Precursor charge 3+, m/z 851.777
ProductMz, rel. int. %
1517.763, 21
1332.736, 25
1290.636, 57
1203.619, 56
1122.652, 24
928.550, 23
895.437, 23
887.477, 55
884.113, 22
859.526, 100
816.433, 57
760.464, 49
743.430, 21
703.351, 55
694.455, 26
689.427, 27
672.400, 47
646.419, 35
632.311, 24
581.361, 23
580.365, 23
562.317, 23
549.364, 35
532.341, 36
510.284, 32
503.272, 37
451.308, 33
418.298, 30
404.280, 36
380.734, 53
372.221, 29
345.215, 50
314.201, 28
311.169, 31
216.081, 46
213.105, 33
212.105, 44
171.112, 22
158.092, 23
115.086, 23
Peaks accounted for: y1-NH3 at 158.09; int AV at 171.11; b3²⁺ at 345.22; b4-NH3²⁺ at 372.22; b4²⁺ at 380.73; b1 at 404.28; y4 at 503.27; b6²⁺ at 510.28; b2 at 532.34; y5 at 632.31; b3-NH3 at 672.40; b3 at 689.43; y6 at 703.35; b4-NH3 at 743.43; b4 at 760.46; y7 at 816.43; b5 at 859.53; y8 at 887.48; y11 at 1203.62; y12 at 1290.64; y14-NH3 at 1517.76
Match: [+304.2071]-VQR[+0.9840]AVC[+57.0215]MLSNTTAIAEAWAR
Chance of being right: 0.90
Also possible: none close
Chemical formula: C103[13C]7H182N30[15N]2O33S2
Matched intensity: 62%
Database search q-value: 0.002
Order taken from the database: M7-L8, N10-T12, A17-R20

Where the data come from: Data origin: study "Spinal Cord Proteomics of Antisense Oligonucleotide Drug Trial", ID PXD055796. Origin (species): Homo sapiens. The sample: run type: fraction series; material: spinal cord tissue; extract: high-pH reversed-phase peptide fraction; fraction: 28. The peptides come from proteins digested with trypsin. These are HCD spectra acquired on Orbitrap Astral.